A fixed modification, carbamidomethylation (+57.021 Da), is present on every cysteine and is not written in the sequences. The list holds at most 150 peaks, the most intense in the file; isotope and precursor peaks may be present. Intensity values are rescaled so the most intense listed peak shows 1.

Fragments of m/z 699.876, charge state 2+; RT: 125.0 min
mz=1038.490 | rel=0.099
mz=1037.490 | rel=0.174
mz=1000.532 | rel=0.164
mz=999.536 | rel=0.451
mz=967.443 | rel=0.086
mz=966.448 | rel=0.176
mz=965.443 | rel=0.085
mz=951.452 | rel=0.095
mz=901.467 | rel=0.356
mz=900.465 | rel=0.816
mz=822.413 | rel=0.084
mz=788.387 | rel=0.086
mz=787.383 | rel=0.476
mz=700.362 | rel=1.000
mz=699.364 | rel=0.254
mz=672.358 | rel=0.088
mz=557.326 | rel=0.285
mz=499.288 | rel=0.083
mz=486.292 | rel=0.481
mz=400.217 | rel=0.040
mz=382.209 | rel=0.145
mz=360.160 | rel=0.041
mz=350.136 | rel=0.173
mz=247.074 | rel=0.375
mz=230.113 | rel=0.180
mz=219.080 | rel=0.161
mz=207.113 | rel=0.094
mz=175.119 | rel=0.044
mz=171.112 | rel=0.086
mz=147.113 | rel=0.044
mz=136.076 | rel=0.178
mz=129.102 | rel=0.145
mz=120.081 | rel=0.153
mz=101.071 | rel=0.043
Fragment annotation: 147.113 = y1 +K; 486.292 = y4 +PLE; 557.326 = y5 +A; 672.358 = y6 +D; 787.383 = y7 +D; 900.465 = y8 +L; 999.536 = y9 +V; 171.112 = b2 +LG; 400.217 = b4 +TQ; 499.288 = b5 +V; 129.102 = y1-H2O; 382.209 = b4-H2O; 230.113 = TQ internal; 101.071 = imm Q; 788.387 = y7 M+1; 901.467 = y8 M+1; 1000.532 = y9 M+1
Top candidate: LGTQVLDDAPLEK
Confidence: 0.99
Modified residues: none; Elemental formula: C61H103N15O22; Share of listed intensity explained: 55%; Backbone bonds with an ion: 8 of 12; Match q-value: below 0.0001; Protein: 3-hydroxyisobutyryl-CoA hydrolase (PP_3491, Q88H70); Protein positions: 225-237; Species: Pseudomonas putida; Neutral mass: 1397.737 Da; Order not fixed by the main ion series: L1-G2, T3-Q4, P10-E12

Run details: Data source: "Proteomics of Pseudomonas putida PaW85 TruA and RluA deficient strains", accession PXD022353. Derived from Pseudomonas putida KT2440. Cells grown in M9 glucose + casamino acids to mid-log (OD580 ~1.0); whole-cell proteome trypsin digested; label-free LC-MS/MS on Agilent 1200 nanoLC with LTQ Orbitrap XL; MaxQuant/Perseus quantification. Experimental condition: strain: PaW85 (KT2440 isogenic); material: whole cells; genotype: rluA deletion; medium: M9 glucose + casamino acids; time: mid-log phase. The enzyme used for digestion was trypsin. MS instrument: LTQ Orbitrap XL.